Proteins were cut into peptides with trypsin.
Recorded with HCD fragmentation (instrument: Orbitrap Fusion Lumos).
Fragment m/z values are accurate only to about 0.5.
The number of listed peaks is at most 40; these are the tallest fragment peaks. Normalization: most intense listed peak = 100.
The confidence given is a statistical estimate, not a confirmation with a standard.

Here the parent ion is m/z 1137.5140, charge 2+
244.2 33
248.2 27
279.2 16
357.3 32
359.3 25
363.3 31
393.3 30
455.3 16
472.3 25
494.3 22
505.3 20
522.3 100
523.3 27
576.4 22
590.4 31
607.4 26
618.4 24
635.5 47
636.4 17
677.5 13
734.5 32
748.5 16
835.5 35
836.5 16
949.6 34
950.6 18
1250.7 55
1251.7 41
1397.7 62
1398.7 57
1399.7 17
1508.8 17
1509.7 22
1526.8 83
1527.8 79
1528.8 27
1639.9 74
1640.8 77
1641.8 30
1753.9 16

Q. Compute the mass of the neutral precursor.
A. 2273.013 Da, obtained as 2 × (m/z − 1.00728).

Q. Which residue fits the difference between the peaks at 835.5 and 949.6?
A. The two peaks differ by 114.1; this matches asparagine (N), residue mass 114.0.

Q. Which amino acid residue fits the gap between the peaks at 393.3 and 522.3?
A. Taking the difference yields 129.0, in agreement with glutamate (E), residue mass 129.0.

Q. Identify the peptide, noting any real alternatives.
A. YDNEIIEFDWNTGTNVDTK - high

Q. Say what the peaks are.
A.
y(2)	248.2
b(2)	279.2
y(3)	363.3
b(3)	393.3
a(4)	494.3
b(4)-NH3	505.3
b(4)	522.3
b(4) isotope	523.3
y(5)	576.4
a(5)	607.4
b(5)-NH3	618.4
b(5)	635.5
b(5) isotope	636.4
y(6)	677.5
y(7)	734.5
b(6)	748.5
y(8)	835.5
y(8) isotope	836.5
y(9)	949.6
y(9) isotope	950.6
y(11)	1250.7
y(11) isotope	1251.7
y(12)	1397.7
y(12) isotope	1398.7
y(13)-H2O	1508.8
y(13)-NH3	1509.7
y(13)	1526.8
y(13) isotope	1527.8
y(14)	1639.9
y(14) isotope	1640.8

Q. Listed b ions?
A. b2, b3, b4, b5 and b6.

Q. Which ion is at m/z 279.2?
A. The signal at m/z 279.2 corresponds to b(2), namely the first 2 residues (YD), charge 1+.

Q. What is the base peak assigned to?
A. The peak at m/z 522.3 belongs to b(4), i.e. the first 4 residues (YDNE), charge 1+.

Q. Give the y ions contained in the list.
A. y2, y3, y5, y6, y7, y8, y9, y11, y12, y13 and y14.